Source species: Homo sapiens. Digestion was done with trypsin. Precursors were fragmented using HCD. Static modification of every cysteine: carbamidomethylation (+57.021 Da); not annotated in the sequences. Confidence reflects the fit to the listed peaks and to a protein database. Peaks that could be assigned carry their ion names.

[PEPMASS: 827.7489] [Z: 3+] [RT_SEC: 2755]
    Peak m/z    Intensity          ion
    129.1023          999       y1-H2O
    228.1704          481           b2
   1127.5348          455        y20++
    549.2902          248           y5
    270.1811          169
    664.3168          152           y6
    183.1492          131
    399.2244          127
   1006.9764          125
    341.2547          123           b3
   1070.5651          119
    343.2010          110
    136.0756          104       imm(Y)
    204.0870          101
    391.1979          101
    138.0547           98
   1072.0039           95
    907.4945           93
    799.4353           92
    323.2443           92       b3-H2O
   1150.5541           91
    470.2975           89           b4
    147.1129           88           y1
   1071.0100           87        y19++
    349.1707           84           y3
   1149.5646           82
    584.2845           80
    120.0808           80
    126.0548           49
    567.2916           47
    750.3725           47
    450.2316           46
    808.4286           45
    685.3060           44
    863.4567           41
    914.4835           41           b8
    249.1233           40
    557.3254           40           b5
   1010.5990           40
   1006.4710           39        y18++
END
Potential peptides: {"VKLESLEDAYILRGDDDSLSDK": "90%"}
PTMs: none
Molecular formula: C106H173N27O41
Intensity explained: 60%
Cleavages seen: 9 of 21
Protein match: Tribbles homolog 2 (TRIB2, Q92519)
Protein's organism: Homo sapiens
Observed mass: 2480.225 Da